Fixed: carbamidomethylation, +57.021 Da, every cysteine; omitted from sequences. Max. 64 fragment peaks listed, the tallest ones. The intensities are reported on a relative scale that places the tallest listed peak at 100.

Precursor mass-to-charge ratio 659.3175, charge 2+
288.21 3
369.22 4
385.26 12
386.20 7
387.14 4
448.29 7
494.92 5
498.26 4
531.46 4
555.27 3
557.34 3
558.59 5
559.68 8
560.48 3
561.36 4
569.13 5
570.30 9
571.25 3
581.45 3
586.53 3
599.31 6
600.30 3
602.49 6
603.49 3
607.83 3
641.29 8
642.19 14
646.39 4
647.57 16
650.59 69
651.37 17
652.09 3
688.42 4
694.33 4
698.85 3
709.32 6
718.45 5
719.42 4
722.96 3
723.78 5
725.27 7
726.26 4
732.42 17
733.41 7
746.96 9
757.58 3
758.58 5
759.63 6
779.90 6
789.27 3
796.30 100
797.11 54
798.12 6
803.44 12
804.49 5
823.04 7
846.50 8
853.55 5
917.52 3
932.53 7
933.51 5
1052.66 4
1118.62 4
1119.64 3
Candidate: QAWEAGNLCLR (confident, 99%)
Chemical formula: C56H88N18O17S
Precursor mass error: -6.9 ppm
Explained intensity: 28%
Bond coverage: 7 of 10
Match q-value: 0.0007
Measured neutral mass: 1316.620 Da
Order not fixed by the main ion series: Q1-A2, G6-N7, L10-R11
Fragment assignments:
ion	m/z
p-H2O(2+)	650.59
y6	732.42
y7	803.44
y9(2+)	559.68
y6 M+1	733.41
y8	932.53
y3	448.29
y7 M+1	804.49
y8 M+1	933.51
y4	561.36
y9	1118.62
b3-NH3	369.22
b4-NH3	498.26
y2	288.21
y9 M+1	1119.64

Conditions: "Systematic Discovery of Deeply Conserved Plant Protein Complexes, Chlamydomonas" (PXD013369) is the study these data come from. Species: Chlamydomonas reinhardtii. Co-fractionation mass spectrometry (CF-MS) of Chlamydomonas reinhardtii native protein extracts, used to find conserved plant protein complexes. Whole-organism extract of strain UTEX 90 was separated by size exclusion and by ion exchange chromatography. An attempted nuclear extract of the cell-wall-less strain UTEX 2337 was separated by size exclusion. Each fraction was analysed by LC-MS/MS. Recorded for this sample: run type: fraction series; strain: UTEX 2337 (cell wall-less); material: whole cells; extract: nuclear extract (CelLytic PN kit); method: size exclusion fractionation (BioSep-SEC-s4000), Orbitrap Fusion; fraction: 34. enzyme=trypsin. Fragments were measured at unit resolution, so match them within 0.5 m/z.